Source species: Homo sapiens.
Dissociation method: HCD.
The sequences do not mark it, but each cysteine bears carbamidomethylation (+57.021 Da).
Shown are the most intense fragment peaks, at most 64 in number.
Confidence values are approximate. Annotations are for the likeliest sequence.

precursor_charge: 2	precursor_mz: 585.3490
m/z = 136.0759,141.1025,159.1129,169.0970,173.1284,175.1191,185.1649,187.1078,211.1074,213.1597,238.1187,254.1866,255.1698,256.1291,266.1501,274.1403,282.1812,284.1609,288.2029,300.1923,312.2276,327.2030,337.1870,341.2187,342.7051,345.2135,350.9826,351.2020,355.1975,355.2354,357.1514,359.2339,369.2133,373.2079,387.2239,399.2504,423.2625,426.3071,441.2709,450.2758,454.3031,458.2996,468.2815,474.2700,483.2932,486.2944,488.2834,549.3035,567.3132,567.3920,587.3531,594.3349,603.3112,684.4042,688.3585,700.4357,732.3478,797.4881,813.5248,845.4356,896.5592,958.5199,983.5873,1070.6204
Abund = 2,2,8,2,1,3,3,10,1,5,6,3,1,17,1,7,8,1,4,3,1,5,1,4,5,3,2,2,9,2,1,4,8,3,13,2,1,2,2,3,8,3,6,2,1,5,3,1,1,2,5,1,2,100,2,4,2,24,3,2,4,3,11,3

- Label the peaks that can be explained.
  175.1191: y1, 488.2834: y4, 587.3531: y5, 684.4042: y6, 342.7051: y6^2, 797.4881: y7, 399.2504: y7^2, 896.5592: y8, 983.5873: y9, 1070.6204: y10, 187.1078: b2, 274.1403: b3, 373.2079: b4, 486.2944: b5, 483.2932: y9-H2O^2, 169.0970: b2-H2O, 256.1291: b3-H2O, 355.1975: b4-H2O, 468.2815: b5-H2O, 159.1129: a2, 345.2135: a4, 458.2996: a5, 185.1649: VL-CO internal, 213.1597: VL internal, 282.1812: SVL-H2O internal, 300.1923: SVL internal, 387.2239: SSVL internal

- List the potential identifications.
  VSSVLPVELAR, high